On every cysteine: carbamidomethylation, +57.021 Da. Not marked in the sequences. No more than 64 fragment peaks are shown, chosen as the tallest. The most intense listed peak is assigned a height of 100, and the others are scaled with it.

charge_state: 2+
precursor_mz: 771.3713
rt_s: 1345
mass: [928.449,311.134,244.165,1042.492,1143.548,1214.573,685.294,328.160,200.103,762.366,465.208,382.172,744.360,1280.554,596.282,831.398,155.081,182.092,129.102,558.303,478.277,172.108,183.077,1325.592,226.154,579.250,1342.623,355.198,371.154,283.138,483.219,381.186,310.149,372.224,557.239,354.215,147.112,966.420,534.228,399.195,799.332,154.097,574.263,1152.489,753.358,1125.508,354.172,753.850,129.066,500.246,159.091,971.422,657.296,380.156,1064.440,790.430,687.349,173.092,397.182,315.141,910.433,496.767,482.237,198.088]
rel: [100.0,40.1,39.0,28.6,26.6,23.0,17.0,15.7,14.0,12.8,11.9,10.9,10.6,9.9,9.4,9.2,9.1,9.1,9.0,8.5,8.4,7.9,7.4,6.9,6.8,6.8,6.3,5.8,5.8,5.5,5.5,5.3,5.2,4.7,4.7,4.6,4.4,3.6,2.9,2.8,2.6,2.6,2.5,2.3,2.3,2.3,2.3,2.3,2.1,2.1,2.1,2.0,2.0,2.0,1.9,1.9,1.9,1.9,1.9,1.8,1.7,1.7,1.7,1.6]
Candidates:
* QAQATNPSGEWQPK 0.99
Modified residues: none
Molecular formula: C66H100N20O23
Theoretical neutral mass: 1540.7270 Da
Precursor error: +0.7 ppm
Intensity explained: 87%
Protein: NADH dehydrogenase [ubiquinone] 1 alpha subcomplex subunit (SMACR_06690, A0A8S8ZJU2)
Protein positions: 262-275
Species: Sordaria macrospora
Neutral mass: 1540.728 Da
Ions assigned:
m/z 928.449: y8
m/z 311.134: b3-NH3
m/z 244.165: y2
m/z 1042.492: y9
m/z 1143.548: y10
m/z 1214.573: y11
m/z 685.294: PSGEWQ internal
m/z 328.160: b3
m/z 200.103: b2
m/z 762.366: parent-H2O 2+
m/z 382.172: b4-NH3
m/z 744.360: y6
m/z 1280.554: b12-H2O
m/z 596.282: b6-H2O
m/z 831.398: y7
m/z 155.081: AT-H2O internal
m/z 182.092: b2-H2O
m/z 129.102: y1-H2O
m/z 558.303: y4
m/z 172.108: a2
m/z 183.077: b2-NH3
m/z 1325.592: y12-NH3
m/z 226.154: y2-H2O
m/z 1342.623: y12
m/z 355.198: y3-NH3
m/z 371.154: PSGE internal
m/z 483.219: b5-NH3
m/z 381.186: b4-H2O
m/z 310.149: b3-H2O
m/z 372.224: y3
m/z 354.215: y3-H2O
m/z 147.112: y1
m/z 966.420: b10-H2O
m/z 399.195: b4
m/z 1152.489: b11-H2O
m/z 500.246: b5
m/z 159.091: immonium W
m/z 687.349: y5
m/z 173.092: AT internal
m/z 910.433: y8-H2O
m/z 482.237: b5-H2O

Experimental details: The sample is from Sordaria macrospora. Sample details: strain: R19027 (wild type); genotype: wild type; genome: PRJNA391581; material: mycelium; time: 7 days; medium: BMM liquid medium; method: trypsin digestion, pH 8. Protease for the digest: trypsin.